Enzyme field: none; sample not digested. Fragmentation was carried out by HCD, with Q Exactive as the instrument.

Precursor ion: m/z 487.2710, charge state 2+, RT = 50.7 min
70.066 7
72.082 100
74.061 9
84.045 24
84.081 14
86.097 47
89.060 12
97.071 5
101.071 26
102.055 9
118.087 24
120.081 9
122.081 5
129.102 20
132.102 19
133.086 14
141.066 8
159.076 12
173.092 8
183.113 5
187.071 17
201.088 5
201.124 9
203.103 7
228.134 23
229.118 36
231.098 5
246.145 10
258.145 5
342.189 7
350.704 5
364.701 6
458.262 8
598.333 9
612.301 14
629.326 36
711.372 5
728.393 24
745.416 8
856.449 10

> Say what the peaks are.
118.087 = y1 +V, 246.145 = y2 +Q, 258.145 = b2 +KE, 458.262 = b4 +SI, 629.326 = b6 +GN, 728.393 = b7 +V, 364.701 = b7^2, 856.449 = b8 +Q, 228.134 = y2-H2O, 229.118 = y2-NH3, 612.301 = b6-NH3, 711.372 = b7-NH3, 183.113 = internal SI-H2O, 201.124 = internal SI, 72.082 = V immonium, 84.045 = E-H2O immonium, 84.081 = K-NH3 immonium, 86.097 = L/I immonium, 101.071 = Q immonium, 102.055 = E immonium

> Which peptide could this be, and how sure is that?
- KESIGNVQV - secure

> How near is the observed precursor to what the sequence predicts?
A theoretical m/z of 487.2693 puts the error at +3.5 ppm.